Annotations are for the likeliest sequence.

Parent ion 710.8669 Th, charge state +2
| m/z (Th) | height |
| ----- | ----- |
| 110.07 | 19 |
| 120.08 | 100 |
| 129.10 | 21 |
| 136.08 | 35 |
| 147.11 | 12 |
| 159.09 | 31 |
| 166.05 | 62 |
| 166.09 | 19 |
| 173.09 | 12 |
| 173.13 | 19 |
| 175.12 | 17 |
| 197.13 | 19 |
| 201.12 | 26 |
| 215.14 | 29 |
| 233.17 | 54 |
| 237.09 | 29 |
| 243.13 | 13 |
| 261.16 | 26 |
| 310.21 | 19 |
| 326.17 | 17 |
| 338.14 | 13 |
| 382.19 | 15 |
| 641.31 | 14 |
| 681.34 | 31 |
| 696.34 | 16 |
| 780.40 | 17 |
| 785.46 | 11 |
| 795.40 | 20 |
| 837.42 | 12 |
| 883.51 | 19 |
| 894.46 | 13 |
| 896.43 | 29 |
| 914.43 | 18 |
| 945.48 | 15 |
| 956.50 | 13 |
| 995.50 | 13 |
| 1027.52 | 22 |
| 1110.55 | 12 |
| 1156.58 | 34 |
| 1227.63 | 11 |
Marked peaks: 166.09 -> y1 +F, 945.48 -> y8, 261.16 -> b2 +FL, 956.50 -> b8, 1156.58 -> b10 +AE, 233.17 -> a2, 382.19 -> internal PFH, 681.34 -> internal PFHVAE, 110.07 -> H immonium, 120.08 -> F immonium
Suggested sequence: FLSQPFHVAEVF, probability 85%
Modified residues: none
Elemental formula: C70H97N15O17
Monoisotopic mass: 1419.7187 Da
Precursor mass error: +0.4 ppm
Intensity explained: 35%
Cleavages seen: 5 of 11
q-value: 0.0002
Termini: one end was not made by the enzyme

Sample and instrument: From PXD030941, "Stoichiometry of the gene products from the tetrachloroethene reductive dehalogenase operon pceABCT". Digestion: trypsin. The experiment used Orbitrap Exploris 480 as its mass spectrometer.